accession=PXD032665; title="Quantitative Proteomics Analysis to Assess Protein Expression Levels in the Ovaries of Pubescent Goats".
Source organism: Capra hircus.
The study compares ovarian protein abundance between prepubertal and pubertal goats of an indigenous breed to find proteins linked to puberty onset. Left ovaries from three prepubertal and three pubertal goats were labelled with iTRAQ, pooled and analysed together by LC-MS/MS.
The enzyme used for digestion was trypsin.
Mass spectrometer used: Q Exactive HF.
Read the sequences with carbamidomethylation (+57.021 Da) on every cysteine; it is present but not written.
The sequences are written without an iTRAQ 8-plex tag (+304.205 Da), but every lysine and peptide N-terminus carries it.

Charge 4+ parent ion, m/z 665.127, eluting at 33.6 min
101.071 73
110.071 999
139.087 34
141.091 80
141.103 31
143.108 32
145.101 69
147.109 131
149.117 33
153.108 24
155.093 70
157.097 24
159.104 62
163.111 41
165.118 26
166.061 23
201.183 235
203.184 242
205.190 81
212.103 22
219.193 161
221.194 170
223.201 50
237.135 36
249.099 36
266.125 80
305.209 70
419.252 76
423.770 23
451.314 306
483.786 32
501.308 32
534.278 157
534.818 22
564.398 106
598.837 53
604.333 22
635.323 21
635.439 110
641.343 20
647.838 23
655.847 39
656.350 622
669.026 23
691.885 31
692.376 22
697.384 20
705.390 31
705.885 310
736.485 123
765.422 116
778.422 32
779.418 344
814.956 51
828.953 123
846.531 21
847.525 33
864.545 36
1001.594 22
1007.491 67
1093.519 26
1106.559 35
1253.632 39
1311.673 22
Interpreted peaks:
- imm(H), 110.071
- b6^2, 656.350
- b8^2, 779.418
- b7^2, 705.885
- y1, 451.314
- b2, 534.278
- y4, 736.485
- b9^2, 828.953
- y3, 635.439
- y2, 564.398
- int(HQ), 266.125
- b1, 419.252
- imm(Q), 101.071
- whole tag, 305.209
- b5^2, 598.837
- int(VH), 237.135
- y5, 864.545
- y5-NH3, 847.525
- int(DTKE), 778.422
- y6^2, 501.308
- b6-NH3^2, 647.838
- y5-H2O^2, 423.770
- y6, 1001.594
- b6, 1311.673
- y5-H2O, 846.531
- b3, 635.323
- b11^3, 641.343
- b7-NH3^2, 697.384
Assignment: NDTKEDVFVHQTAIK (confidence 99%)
Mods: only the fixed ones
Elemental formula: C97[13C]21H193N30[15N]3O35
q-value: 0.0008
Observed mass: 2656.479 Da